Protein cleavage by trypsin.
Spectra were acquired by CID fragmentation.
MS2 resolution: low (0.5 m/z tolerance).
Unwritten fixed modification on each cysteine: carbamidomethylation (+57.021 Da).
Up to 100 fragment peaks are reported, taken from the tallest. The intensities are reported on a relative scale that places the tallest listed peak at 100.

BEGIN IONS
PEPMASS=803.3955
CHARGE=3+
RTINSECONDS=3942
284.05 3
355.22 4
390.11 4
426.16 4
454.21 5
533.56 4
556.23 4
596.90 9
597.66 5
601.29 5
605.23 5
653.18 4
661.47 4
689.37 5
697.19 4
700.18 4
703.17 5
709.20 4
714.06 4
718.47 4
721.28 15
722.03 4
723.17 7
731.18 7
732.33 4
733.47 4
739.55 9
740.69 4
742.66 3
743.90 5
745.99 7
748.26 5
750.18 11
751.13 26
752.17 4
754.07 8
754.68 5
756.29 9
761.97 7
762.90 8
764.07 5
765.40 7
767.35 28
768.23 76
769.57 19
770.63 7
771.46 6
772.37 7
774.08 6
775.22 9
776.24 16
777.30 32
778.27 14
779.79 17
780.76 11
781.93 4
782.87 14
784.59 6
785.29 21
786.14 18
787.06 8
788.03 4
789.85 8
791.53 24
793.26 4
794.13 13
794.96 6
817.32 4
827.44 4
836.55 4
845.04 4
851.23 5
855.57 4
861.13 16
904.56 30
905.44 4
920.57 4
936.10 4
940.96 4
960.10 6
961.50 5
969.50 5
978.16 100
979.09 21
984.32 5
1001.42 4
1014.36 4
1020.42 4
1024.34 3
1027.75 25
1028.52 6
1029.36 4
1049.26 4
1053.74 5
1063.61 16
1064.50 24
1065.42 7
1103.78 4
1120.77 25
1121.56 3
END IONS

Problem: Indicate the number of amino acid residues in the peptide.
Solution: Residues: 23.

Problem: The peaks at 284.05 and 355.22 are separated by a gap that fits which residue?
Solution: The gap is 71.17, which matches alanine (A), residue mass 71.04.

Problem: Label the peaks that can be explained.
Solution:
* 978.16 = y18(2+)
* 777.30 = b16-H2O(2+) or b16-NH3(2+)
* 904.56 = y17(2+)
* 1120.77 = y21(2+)
* 1027.75 = y19(2+)
* 1064.50 = y9
* 779.79 = y22(3+)
* 861.13 = y16(2+)
* 721.28 = b15(2+)
* 775.22 = y14(2+)
* 739.55 = y13(2+)
* 596.90 = y10(2+)
* 1065.42 = y9 isotope
* 454.21 = b5
* 601.29 = b6
* 355.22 = b4
* 284.05 = b3

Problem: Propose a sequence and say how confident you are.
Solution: APDAVFSTAATALKPEDAFDTNR
ID confidence: 99%

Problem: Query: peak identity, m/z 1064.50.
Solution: m/z 1064.50: y9, the last 9 residues (PEDAFDTNR), charge 1+.